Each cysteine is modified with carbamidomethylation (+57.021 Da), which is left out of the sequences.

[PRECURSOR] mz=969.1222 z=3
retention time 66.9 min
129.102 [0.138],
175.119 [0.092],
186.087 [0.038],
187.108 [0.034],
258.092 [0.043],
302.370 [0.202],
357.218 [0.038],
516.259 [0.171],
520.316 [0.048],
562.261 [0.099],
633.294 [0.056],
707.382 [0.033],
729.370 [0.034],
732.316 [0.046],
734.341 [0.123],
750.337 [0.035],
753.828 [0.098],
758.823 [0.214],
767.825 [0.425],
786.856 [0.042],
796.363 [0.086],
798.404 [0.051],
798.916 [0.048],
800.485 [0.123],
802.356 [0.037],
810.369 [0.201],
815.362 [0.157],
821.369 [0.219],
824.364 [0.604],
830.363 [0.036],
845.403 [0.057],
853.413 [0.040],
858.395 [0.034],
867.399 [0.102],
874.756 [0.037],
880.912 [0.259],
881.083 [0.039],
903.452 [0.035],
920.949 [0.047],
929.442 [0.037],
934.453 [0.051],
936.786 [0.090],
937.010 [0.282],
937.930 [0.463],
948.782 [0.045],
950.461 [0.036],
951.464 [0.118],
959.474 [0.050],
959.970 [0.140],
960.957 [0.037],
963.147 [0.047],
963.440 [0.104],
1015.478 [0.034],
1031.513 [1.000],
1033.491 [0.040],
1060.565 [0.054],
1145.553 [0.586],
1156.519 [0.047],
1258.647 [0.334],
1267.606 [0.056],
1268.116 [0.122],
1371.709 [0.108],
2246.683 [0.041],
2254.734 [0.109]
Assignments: y1 at 175.119; internal PC at 258.092; y10²⁺ at 516.259; y5 at 562.261; y6 at 633.294; b13²⁺ at 732.316; y7 at 734.341; b14-H2O²⁺ at 758.823; b14²⁺ at 767.825; b15-H2O²⁺ at 815.362; y8 at 821.369; b15²⁺ at 824.364; b7 at 830.363; b16²⁺ at 880.912; y9 at 934.453; b17²⁺ at 937.930; precursor-NH3³⁺ at 963.440; y10 at 1031.513; y11 at 1145.553; y12 at 1258.647; y13 at 1371.709
Call: AAFCDHKTTPCSSAIINPLSTAGNSER (0.90)
Monoisotopic mass: 2904.3494 Da; Mass error: -1.6 ppm; Intensity explained: 63%; Cleavages seen: 12 of 26; Source protein: Receptor-interacting serine/threonine-protein kinase 2 (RIPK2, O43353); Precursor neutral mass: 2904.345 Da; Residues the ladder does not order: A1-K7, T8-S13, G23-E26

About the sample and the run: Sample organism: Homo sapiens. Experimental condition: material: cultured breast cancer cells. Proteolysis: trypsin. Which fragmentation method? HCD.